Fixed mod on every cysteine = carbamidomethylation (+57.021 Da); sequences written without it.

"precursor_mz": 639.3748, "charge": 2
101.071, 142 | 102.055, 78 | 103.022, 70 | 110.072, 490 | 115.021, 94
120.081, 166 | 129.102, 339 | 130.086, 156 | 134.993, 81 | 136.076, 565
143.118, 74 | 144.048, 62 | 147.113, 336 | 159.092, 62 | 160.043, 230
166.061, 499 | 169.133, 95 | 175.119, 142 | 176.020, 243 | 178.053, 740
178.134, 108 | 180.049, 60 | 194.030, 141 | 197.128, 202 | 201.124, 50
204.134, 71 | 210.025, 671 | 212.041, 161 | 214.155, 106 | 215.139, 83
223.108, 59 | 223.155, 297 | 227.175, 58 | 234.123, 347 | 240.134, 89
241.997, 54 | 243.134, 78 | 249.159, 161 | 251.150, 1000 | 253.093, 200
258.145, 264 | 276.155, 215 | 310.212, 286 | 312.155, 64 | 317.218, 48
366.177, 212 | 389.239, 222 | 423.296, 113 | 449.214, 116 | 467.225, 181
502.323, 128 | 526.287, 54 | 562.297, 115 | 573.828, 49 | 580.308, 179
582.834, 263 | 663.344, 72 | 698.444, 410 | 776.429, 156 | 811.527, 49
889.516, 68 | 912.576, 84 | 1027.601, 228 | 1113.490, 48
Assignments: 147.11 -> y1 +K, 276.16 -> y2 +E, 389.24 -> y3 +I, 502.32 -> y4 +I, 698.44 -> y6 +PV, 811.53 -> y7 +I, 912.58 -> y8 +T, 1027.60 -> y9 +D, 582.83 -> y10^2+ +H, 251.15 -> b2 +LH, 366.18 -> b3 +D, 467.23 -> b4 +T, 580.31 -> b5 +I, 776.43 -> b7 +PV, 889.52 -> b8 +I, 129.10 -> y1-18, 130.09 -> y1-17, 258.15 -> y2-18, 573.83 -> y10-18^2+, 449.21 -> b4-18, 562.30 -> b5-18, 223.16 -> a2, 169.13 -> int PV-28, 197.13 -> int PV, 215.14 -> int TI, 227.18 -> int II, 243.13 -> int IE, 253.09 -> int HD, 310.21 -> int IPV, 423.30 -> int IPVI, 102.06 -> Imm-E, 110.07 -> Imm-H
Call: LHDTIPVIIEK [99%]
Elemental formula: C59H100N14O17 | Precursor mass error: -3.2 ppm | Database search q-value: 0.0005

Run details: Sample from Macrostomum lignano. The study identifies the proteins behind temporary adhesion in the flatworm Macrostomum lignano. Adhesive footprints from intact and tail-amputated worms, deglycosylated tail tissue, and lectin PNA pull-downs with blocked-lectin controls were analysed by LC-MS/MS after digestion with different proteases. Experimental condition: strain: DV1; material: adhesive footprints. The peptides result from digestion with trypsin. Spectra from Q Exactive, fragmentation method HCD.